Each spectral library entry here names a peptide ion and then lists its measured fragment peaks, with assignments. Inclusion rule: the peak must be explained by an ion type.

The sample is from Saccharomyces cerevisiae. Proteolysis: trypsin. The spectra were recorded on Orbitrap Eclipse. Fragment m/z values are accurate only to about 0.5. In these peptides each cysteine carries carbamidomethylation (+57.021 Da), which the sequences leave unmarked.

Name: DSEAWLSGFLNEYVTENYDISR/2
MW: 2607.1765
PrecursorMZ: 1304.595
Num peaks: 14
767.19 34 y6
896.38 31 y7
997.35 83 y8
998.35 56 y8 isotope
1096.41 46 y9
1103.77 51 y18²⁺
1203.72 38 y20²⁺
1220.48 100 b11
1221.38 44 b11 isotope
1259.29 44 y10
1502.52 33 y12
1503.51 31 y12 isotope
1611.51 30 b14
1906.74 23 y16
Confidence: near certain, 99%